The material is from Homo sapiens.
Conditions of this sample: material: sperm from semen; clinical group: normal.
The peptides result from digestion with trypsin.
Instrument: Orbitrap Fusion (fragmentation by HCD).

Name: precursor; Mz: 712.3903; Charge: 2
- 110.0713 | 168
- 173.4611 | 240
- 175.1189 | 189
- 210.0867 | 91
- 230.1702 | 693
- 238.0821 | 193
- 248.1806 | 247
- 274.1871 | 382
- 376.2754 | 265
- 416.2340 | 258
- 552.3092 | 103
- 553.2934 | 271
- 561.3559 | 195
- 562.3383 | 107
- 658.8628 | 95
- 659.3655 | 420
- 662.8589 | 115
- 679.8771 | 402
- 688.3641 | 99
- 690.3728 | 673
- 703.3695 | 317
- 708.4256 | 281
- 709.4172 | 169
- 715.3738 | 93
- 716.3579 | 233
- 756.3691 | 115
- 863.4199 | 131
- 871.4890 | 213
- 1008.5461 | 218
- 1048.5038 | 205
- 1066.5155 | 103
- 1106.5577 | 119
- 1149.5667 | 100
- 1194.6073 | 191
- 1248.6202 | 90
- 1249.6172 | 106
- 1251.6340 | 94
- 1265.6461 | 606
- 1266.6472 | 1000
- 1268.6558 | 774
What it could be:
* (+229.16)-GQ(+0.98)HYFGQK(+229.16) - 0.95
Elemental formula: C60[13C]8H100N14[15N]2O17
Mass error: -0.1 ppm
Bonds covered: 5 of 7
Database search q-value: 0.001
Protein's organism: Homo sapiens
Neutral mass: 1422.766 Da
Explained peaks:
110.0713,imm H
230.1702,intact tag
376.2754,y1
416.2340,b2
553.2934,b3
561.3559,y3
688.3641,a4
708.4256,y4
716.3579,b4
863.4199,b5
871.4890,y5
1008.5461,y6
1048.5038,b7